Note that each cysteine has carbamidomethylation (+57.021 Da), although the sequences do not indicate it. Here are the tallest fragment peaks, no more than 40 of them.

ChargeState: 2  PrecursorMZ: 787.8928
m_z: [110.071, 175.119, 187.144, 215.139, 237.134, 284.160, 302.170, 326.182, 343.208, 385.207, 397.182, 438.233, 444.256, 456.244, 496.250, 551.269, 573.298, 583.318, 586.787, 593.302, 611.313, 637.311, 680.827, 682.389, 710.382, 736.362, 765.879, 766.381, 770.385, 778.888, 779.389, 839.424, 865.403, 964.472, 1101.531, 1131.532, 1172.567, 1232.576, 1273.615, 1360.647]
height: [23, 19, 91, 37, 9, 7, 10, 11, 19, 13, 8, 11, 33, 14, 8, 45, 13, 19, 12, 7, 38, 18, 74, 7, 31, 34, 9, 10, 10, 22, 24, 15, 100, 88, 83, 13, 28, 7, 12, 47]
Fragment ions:
| m/z | ion |
|---|---|
| 110.07 | immonium H |
| 175.12 | y1 |
| 187.14 | a2 |
| 215.14 | b2 |
| 237.13 | int(HV) |
| 284.16 | b3-H2O |
| 302.17 | b3 |
| 326.18 | y3-NH3 |
| 343.21 | y3 |
| 385.21 | b4-H2O |
| 397.18 | int(STAH) |
| 444.26 | y4 |
| 456.24 | b5-H2O |
| 551.27 | y9²⁺ |
| 573.30 | y5 |
| 583.32 | a6 |
| 586.79 | y10²⁺ |
| 593.30 | b6-H2O |
| 611.31 | b6 |
| 637.31 | y11²⁺ |
| 680.83 | y12²⁺ |
| 682.39 | a7 |
| 710.38 | b7 |
| 736.36 | y6 |
| 778.89 | p-H2O²⁺ |
| 779.39 | p-H2O²⁺+i |
| 839.42 | b8 |
| 865.40 | y7 |
| 964.47 | y8 |
| 1101.53 | y9 |
| 1131.53 | b10 |
| 1172.57 | y10 |
| 1232.58 | b11 |
| 1273.62 | y11 |
| 1360.65 | y12 |
Candidate: TISTAHVEYETPAR
Probability correct: 0.99
Close rivals: none
Modifications: none
Chemical formula: C68H107N19O24
Error: -1.6 ppm
Share of listed intensity explained: 96%
Peptide ends: one end was not made by the enzyme
Stretches of unproven order: T1-I2, P12-A13

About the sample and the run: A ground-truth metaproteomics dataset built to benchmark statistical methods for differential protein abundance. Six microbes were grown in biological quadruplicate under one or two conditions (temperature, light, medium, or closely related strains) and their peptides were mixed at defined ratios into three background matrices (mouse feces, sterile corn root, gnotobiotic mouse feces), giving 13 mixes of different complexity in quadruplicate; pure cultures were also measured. The protease used was trypsin. Instrument: Orbitrap Exploris 480; fragmentation: HCD.